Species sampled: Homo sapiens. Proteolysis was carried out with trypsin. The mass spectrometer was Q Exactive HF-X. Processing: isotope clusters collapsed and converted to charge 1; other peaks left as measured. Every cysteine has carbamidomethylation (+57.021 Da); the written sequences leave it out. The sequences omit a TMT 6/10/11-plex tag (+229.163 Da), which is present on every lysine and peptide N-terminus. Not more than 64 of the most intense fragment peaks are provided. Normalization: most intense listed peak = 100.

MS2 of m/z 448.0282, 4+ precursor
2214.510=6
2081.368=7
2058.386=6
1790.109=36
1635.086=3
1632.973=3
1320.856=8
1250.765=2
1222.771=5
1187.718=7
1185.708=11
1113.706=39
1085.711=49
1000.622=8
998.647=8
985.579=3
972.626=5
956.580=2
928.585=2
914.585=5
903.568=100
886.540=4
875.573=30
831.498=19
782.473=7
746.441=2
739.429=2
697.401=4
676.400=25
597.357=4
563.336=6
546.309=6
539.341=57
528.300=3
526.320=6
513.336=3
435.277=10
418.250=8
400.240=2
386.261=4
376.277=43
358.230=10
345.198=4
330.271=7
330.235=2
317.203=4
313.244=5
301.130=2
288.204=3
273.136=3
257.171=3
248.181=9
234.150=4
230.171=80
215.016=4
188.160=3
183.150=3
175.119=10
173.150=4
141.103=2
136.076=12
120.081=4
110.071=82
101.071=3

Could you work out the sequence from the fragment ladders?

The precursor at m/z 448.0282, charge 4+, has a neutral mass of 1788.084 Da.

Starting from water plus a proton (19.018), the y series reads from the C-terminus:
y1 376.277: +357.259 = K(+229.16)
y2 539.341: +163.064 = Y
y3 676.400: +137.059 = H
y5 886.540: +210.140 = maybe L/I + P; order not shown
Gap from the last y ion to MH+: 902.55 = an open gap

From a start of one proton (1.007), the b ions read from the N-terminal end:
b1 317.203: +316.196 = S with the terminal +229.16
b2 418.250: +101.047 = T
b3 546.309: +128.059 = Q
b4 903.568: +357.259 = K(+229.16)
b5 1000.622: +97.054 = P
b6 1113.706: +113.084 = L/I
b7 1250.765: +137.059 = H
Last b ion to whole peptide (MH+, less water): 520.32 = maybe K(+229.16) + Y; order not shown

Assigned peptide STQKPLHYK, theoretical mass 1788.087 Da. These steps cannot tell L from I.

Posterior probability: 99%
Annotation:
mz,ion
903.568,b4+
110.071,imm H
230.171,tag ion
539.341,y2+
1085.711,a6+
376.277,y1+
1113.706,b6+
875.573,a4+
676.400,y3+
136.076,imm Y
1000.622,b5+
418.250,b2+
546.309,b3+
972.626,a5+
1222.771,a7+
317.203,b1+
886.540,y5+
273.136,int HY-CO
101.071,imm Q
528.300,b3-H2O+
400.240,b2-H2O+
301.130,int HY
1250.765,b7+